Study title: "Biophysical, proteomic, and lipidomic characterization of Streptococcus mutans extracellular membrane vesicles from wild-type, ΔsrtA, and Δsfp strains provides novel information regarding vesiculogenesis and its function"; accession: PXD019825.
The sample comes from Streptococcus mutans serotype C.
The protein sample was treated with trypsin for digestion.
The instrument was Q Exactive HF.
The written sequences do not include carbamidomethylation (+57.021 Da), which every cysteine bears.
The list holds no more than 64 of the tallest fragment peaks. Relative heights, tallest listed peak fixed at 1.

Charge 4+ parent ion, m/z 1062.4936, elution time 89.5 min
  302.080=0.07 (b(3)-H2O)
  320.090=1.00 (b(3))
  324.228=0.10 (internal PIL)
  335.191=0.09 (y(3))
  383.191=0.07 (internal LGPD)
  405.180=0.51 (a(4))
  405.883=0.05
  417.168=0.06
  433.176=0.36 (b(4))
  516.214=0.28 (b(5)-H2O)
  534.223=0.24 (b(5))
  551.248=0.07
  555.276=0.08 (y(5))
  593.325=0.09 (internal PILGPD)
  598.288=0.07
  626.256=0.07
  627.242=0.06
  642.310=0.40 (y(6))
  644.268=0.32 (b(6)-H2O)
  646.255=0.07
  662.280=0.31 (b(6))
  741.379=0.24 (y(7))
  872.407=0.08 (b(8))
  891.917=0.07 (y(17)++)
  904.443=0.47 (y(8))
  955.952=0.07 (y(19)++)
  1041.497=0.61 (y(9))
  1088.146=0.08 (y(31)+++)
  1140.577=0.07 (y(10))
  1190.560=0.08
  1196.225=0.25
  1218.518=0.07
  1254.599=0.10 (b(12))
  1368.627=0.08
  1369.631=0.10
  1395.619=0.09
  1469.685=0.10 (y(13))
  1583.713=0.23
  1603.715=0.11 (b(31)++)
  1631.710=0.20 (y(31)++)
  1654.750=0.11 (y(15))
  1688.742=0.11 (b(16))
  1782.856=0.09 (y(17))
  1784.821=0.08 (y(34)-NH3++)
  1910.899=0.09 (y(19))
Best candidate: DM[Oxidation]GLTQPILGPDGFN[Deamidated]DEKYVEGAGAANTNNVHYVSGYSTK - uncertain; DM[Oxidation]GLTQPILGPDGFNDEKYVEGAGAANTNNVHYVSGYSTK selected as M+1 - outside chance
Observed mass: 4245.945 Da